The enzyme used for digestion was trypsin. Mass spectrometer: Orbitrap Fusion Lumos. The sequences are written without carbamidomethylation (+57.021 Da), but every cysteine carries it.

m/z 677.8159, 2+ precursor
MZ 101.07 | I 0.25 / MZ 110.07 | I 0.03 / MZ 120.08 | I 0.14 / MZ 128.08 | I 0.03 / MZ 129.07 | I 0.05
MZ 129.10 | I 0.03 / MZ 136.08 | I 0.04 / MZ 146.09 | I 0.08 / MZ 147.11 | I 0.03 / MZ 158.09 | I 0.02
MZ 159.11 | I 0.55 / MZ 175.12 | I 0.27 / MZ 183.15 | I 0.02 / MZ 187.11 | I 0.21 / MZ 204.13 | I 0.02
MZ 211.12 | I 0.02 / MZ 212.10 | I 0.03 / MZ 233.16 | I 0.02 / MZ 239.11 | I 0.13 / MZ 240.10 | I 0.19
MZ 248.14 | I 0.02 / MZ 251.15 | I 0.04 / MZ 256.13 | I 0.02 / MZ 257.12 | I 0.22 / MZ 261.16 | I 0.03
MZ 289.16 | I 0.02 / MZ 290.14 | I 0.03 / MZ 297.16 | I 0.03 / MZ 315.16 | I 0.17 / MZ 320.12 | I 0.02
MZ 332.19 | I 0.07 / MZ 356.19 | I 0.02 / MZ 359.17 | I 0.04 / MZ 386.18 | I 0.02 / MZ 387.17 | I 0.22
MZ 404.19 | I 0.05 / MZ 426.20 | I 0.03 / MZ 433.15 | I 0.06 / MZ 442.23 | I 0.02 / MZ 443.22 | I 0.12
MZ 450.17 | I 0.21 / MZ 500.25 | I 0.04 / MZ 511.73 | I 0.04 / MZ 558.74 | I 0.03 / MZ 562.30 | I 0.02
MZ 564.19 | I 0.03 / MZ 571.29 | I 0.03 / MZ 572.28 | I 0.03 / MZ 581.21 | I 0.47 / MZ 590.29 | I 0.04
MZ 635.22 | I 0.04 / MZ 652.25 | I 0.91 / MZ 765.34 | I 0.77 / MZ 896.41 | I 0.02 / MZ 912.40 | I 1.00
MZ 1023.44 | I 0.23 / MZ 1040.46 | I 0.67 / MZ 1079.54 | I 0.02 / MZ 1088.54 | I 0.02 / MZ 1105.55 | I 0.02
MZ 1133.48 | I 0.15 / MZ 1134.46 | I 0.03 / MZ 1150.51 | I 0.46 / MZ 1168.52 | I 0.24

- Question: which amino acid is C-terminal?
  Arginine, R.

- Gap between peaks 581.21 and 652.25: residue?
  Taking the difference yields 71.04, in agreement with alanine (A), residue mass 71.04.

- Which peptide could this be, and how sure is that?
  SVQQFLAMCDR (confidence 0.99)

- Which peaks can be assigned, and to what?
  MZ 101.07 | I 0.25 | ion Q immonium / MZ 110.07 | I 0.03 | ion none / MZ 120.08 | I 0.14 | ion F immonium / MZ 128.08 | I 0.03 | ion none / MZ 129.07 | I 0.05 | ion none
MZ 129.10 | I 0.03 | ion none / MZ 136.08 | I 0.04 | ion none / MZ 146.09 | I 0.08 | ion none / MZ 147.11 | I 0.03 | ion none / MZ 158.09 | I 0.02 | ion y1-NH3
MZ 159.11 | I 0.55 | ion a2 / MZ 175.12 | I 0.27 | ion y1 / MZ 183.15 | I 0.02 | ion none / MZ 187.11 | I 0.21 | ion b2 / MZ 204.13 | I 0.02 | ion none
MZ 211.12 | I 0.02 | ion none / MZ 212.10 | I 0.03 | ion none / MZ 233.16 | I 0.02 | ion int. FL-CO / MZ 239.11 | I 0.13 | ion none / MZ 240.10 | I 0.19 | ion none
MZ 248.14 | I 0.02 | ion none / MZ 251.15 | I 0.04 | ion none / MZ 256.13 | I 0.02 | ion none / MZ 257.12 | I 0.22 | ion int. QQ / MZ 261.16 | I 0.03 | ion int. FL
MZ 289.16 | I 0.02 | ion none / MZ 290.14 | I 0.03 | ion y2 / MZ 297.16 | I 0.03 | ion b3-H2O / MZ 315.16 | I 0.17 | ion b3 / MZ 320.12 | I 0.02 | ion none
MZ 332.19 | I 0.07 | ion int. FLA / MZ 356.19 | I 0.02 | ion int. VQQ / MZ 359.17 | I 0.04 | ion none / MZ 386.18 | I 0.02 | ion none / MZ 387.17 | I 0.22 | ion none
MZ 404.19 | I 0.05 | ion int. QQF / MZ 426.20 | I 0.03 | ion b4-NH3 / MZ 433.15 | I 0.06 | ion y3-NH3 / MZ 442.23 | I 0.02 | ion none / MZ 443.22 | I 0.12 | ion b4
MZ 450.17 | I 0.21 | ion y3 / MZ 500.25 | I 0.04 | ion none / MZ 511.73 | I 0.04 | ion y8-H2O^2+ / MZ 558.74 | I 0.03 | ion none / MZ 562.30 | I 0.02 | ion none
MZ 564.19 | I 0.03 | ion y4-NH3 / MZ 571.29 | I 0.03 | ion none / MZ 572.28 | I 0.03 | ion b5-H2O / MZ 581.21 | I 0.47 | ion y4 / MZ 590.29 | I 0.04 | ion b5
MZ 635.22 | I 0.04 | ion y5-NH3 / MZ 652.25 | I 0.91 | ion y5 / MZ 765.34 | I 0.77 | ion y6 / MZ 896.41 | I 0.02 | ion none / MZ 912.40 | I 1.00 | ion y7
MZ 1023.44 | I 0.23 | ion y8-NH3 / MZ 1040.46 | I 0.67 | ion y8 / MZ 1079.54 | I 0.02 | ion none / MZ 1088.54 | I 0.02 | ion none / MZ 1105.55 | I 0.02 | ion none
MZ 1133.48 | I 0.15 | ion none / MZ 1134.46 | I 0.03 | ion none / MZ 1150.51 | I 0.46 | ion y9-H2O / MZ 1168.52 | I 0.24 | ion y9

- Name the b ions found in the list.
  b2, b3, b4 and b5.

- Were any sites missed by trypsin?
  Zero missed sites.